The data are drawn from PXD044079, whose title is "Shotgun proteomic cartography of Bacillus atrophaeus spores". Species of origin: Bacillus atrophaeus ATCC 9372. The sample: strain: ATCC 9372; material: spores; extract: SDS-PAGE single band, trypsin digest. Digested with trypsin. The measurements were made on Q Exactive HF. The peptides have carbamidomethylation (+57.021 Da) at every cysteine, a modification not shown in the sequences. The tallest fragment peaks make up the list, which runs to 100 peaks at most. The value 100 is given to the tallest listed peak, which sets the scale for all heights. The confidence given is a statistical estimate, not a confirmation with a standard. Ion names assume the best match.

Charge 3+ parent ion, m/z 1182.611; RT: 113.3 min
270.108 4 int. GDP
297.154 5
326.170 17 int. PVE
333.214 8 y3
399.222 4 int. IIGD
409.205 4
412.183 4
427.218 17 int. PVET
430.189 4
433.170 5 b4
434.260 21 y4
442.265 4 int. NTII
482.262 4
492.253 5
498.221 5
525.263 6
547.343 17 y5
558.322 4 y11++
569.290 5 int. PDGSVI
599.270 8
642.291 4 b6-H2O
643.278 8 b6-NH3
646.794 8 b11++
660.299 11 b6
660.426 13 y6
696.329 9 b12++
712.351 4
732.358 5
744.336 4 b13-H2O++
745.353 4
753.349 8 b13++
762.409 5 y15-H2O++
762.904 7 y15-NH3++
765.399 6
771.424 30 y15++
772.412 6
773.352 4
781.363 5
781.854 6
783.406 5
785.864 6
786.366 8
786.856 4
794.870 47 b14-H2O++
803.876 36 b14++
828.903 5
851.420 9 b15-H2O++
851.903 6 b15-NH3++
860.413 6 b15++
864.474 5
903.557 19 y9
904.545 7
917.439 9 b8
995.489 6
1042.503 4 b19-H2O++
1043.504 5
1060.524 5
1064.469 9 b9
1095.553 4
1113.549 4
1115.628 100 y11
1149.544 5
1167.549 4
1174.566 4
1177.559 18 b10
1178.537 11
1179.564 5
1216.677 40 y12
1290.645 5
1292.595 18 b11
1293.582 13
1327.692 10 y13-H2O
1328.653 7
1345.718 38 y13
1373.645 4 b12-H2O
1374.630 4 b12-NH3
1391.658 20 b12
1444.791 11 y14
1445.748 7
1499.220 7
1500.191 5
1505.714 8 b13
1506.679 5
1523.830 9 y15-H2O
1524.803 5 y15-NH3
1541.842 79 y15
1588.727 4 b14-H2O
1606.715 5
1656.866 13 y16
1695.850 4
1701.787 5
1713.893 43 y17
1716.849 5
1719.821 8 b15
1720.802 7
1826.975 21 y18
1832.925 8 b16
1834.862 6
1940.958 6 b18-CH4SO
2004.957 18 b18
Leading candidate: TAMENLKEM(ox)IDVNTIIGDPVETPDGSVILTVSK
Estimated probability: 0.90
Could also be: none
Monoisotopic mass: 3544.7892 Da
Backbone bonds with an ion: 22 of 32
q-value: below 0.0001
From protein: YtfJ (BATR1942_12485, A0ABN3ZEK2)
Precursor neutral mass: 3544.811 Da
Order not shown by the fragments: T1-E4, N5-L6, K7-E8, P23-D24, G25-V27, V31-K33